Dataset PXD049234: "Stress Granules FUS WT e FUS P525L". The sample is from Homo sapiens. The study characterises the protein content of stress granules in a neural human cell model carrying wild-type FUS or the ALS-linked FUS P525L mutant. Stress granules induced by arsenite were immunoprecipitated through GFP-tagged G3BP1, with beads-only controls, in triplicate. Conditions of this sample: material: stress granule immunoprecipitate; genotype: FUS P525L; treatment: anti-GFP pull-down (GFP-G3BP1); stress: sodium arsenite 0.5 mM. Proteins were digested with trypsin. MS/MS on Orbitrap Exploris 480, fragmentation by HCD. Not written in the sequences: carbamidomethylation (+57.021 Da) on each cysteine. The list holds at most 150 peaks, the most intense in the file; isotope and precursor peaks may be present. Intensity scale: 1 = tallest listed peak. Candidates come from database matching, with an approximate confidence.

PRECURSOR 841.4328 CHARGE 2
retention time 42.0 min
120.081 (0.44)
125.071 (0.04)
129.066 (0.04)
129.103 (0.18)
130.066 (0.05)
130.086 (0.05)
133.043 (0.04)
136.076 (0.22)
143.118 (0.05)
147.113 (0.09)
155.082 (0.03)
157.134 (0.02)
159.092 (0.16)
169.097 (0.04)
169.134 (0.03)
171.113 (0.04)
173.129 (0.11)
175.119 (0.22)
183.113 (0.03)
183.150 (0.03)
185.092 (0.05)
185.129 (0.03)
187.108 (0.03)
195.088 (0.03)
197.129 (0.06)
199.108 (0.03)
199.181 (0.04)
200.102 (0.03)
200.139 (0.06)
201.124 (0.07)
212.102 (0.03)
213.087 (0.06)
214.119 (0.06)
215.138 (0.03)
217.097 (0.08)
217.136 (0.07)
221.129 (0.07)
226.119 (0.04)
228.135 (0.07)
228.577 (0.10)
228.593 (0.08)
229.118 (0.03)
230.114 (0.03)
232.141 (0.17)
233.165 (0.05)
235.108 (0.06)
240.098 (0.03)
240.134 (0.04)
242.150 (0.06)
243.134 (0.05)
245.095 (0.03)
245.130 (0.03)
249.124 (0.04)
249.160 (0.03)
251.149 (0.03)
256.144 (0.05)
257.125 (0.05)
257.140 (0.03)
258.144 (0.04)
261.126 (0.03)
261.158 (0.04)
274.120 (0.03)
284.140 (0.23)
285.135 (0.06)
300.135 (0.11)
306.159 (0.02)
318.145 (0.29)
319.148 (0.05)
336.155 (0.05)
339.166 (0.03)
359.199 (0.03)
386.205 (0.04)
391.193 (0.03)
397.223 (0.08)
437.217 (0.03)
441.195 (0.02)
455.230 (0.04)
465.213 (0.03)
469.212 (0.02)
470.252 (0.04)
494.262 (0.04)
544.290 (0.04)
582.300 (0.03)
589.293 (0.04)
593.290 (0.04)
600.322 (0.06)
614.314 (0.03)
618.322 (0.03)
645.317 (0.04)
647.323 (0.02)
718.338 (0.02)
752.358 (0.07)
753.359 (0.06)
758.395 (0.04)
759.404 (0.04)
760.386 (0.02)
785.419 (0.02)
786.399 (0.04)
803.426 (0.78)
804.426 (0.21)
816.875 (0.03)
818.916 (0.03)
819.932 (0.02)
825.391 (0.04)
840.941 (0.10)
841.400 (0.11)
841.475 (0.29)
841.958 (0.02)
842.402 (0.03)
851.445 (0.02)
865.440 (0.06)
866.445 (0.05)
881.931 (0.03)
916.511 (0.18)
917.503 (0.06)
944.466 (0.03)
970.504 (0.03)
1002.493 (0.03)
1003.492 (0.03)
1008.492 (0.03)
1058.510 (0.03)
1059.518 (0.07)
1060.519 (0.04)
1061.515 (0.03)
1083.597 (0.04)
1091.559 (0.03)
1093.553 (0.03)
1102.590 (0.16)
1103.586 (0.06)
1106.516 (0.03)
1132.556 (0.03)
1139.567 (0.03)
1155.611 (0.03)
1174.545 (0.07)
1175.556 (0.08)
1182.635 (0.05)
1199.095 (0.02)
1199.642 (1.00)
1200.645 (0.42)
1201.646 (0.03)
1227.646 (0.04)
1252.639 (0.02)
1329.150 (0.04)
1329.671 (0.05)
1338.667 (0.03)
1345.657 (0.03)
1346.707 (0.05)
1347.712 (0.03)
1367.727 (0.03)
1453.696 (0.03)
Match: FSTFPWLPLTTTDR
Posterior probability: 99%
Mods: none | Mass error: -0.1 ppm | Bond coverage: 9 of 13 | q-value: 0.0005 | Order not shown by the fragments: F1-S2, P8-L9, T12-D13
Fragment matches: Imm-F (120.081) | Imm-W (159.092) | y1+ (175.119) | LT-H2O internal (197.129) | LT internal (215.138) | b2-H2O+ (217.097) | FP-CO internal (217.136) | TF-CO internal (221.129) | b2+ (235.108) | FP internal (245.130) | TF internal (249.124) | PW-CO internal (256.144) | PW internal (284.140) | b3-H2O+ (318.145) | b3-H2O+ isotope (319.148) | b3+ (336.155) | y3+ (391.193) | PWL internal (397.223) | b4-H2O+ (465.213) | FPWL internal (544.290) | y5+ (593.290) | y10++ (600.322) | y7-H2O+ (785.419) | y7-NH3+ (786.399) | y7+ (803.426) | y7+ isotope (804.426) | y8+ (916.511) | y9+ (1102.590) | y9+ isotope (1103.586) | y10+ (1199.642) | y10+ isotope (1200.645) | y10+ 2nd isotope (1201.646) | y11+ (1346.707) | y11+ isotope (1347.712)